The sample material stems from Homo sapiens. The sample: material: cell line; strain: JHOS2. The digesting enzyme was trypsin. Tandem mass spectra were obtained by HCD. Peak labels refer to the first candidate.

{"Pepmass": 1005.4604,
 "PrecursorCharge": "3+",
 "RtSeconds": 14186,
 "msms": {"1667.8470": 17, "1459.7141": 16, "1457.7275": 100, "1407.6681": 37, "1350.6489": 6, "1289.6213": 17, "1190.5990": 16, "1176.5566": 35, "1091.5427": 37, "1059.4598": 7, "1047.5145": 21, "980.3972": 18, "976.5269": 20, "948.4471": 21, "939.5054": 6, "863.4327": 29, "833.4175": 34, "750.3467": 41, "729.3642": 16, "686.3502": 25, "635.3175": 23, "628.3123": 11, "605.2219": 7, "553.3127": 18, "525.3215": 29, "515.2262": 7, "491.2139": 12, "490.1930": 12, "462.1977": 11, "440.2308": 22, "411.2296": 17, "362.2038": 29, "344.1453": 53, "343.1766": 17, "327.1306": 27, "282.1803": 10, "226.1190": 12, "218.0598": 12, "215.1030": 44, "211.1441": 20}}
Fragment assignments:
215.1030 → b2
218.0598 → int. GC[Carbamidomethyl]
327.1306 → int. PND
344.1453 → b3
362.2038 → y3
490.1930 → int. PNDY
491.2139 → b4
515.2262 → int. PSGC[Carbamidomethyl]L
628.3123 → int. PSGC[Carbamidomethyl]LL
635.3175 → y5
750.3467 → y6
863.4327 → y7
976.5269 → y8
980.3972 → b8
1059.4598 → b9-H2O
1091.5427 → y9
1190.5990 → y10
1350.6489 → y11
1407.6681 → y12
Peptide call: DVEFPNDYPSGC[Carbamidomethyl]LLGC[Carbamidomethyl]VDLIDC[Carbamidomethyl]LSQK (99%)
Modified residues: carbamidomethylation on C12, carbamidomethylation on C16 and carbamidomethylation on C22
Formula: C129H200N32O45S3
Mass error: +2.9 ppm
Explained intensity: 48%
Source protein: Activating signal cointegrator 1 (TRIP4, Q15650)